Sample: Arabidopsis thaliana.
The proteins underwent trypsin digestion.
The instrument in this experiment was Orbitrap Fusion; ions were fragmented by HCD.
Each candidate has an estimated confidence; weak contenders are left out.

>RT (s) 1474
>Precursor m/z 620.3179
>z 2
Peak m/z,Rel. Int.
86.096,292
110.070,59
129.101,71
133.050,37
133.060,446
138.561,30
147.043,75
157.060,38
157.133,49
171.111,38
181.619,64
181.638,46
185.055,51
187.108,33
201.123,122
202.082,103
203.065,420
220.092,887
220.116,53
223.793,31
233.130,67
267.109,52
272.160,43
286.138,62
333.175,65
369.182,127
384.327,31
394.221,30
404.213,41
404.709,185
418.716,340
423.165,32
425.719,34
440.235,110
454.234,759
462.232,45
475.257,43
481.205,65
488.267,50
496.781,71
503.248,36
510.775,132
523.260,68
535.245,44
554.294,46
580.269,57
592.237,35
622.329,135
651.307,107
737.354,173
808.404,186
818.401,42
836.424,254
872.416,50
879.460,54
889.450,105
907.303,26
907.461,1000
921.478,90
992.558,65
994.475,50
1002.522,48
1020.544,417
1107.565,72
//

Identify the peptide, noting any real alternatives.
KQHEVDVAISN [firm]

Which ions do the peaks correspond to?
86.096  immonium L/I
110.070  immonium H
133.060  y1
171.111  internal-VA
201.123  internal-IS
202.082  y2-H2O
203.065  y2-NH3
220.092  y2
267.109  internal-HE
272.160  internal-AIS
286.138  internal-DVA
333.175  y3
369.182  b6²⁺
394.221  b3
404.213  y4
418.716  b7²⁺
454.234  b8²⁺
481.205  internal-HEVD
510.775  b9²⁺
523.260  b4
554.294  b10²⁺
622.329  b5
737.354  b6
836.424  b7
879.460  a8
889.450  b8-H2O
907.461  b8
1020.544  b9

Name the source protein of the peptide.
3-oxoacyl-[acyl-carrier-protein] synthase I, chloroplastic (KAS1, P52410), residues 445 to 455 (other genes whose proteins hold it: 1).

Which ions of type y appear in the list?
y1, y2, y3 and y4.